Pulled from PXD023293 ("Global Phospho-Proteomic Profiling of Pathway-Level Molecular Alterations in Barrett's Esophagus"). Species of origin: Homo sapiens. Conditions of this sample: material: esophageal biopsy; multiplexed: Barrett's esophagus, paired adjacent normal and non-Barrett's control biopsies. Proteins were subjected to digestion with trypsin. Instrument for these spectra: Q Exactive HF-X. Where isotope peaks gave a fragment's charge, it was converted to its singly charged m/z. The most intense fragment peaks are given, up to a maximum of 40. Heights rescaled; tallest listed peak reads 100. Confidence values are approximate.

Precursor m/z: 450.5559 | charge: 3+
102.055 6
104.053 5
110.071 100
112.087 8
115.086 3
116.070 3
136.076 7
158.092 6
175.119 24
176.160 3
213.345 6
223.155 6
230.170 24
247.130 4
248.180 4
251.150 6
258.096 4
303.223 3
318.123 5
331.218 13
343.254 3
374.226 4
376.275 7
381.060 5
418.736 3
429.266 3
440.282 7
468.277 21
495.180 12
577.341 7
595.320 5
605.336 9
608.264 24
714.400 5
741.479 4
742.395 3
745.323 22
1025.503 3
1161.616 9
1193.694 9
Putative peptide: [TMT6plex]-THHHLC[Carbamidomethyl]C[Carbamidomethyl]R
Estimated confidence: secure, 99%
PTMs: a TMT 6/10/11-plex tag on the N-terminus, carbamidomethylation on C6 and carbamidomethylation on C7 | Elemental formula: C52[13C]4H89N20[15N]O14S2 | Mass error: +1.1 ppm | Protein match: Extracellular matrix protein 1 (ECM1, Q16610) | Protein's organism: Homo sapiens | Residues the ladder does not order: none
Fragment ions:
102.055 6 ?
104.053 5 ?
110.071 100 immonium H
112.087 8 immonium R-NH3
115.086 3 ?
116.070 3 ?
136.076 7 ?
158.092 6 y1-NH3
175.119 24 y1
176.160 3 ?
213.345 6 ?
223.155 6 int. HL-CO
230.170 24 tag ion
247.130 4 ?
248.180 4 ?
251.150 6 int. HL
258.096 4 ?
303.223 3 a1
318.123 5 y2-NH3
331.218 13 b1
343.254 3 ?
374.226 4 ?
376.275 7 ?
381.060 5 ?
418.736 3 ?
429.266 3 ?
440.282 7 a2
468.277 21 b2
495.180 12 y3
577.341 7 a3
595.320 5 ?
605.336 9 b3
608.264 24 y4
714.400 5 a4
741.479 4 ?
742.395 3 b4
745.323 22 y5
1025.503 3 ?
1161.616 9 ?
1193.694 9 ?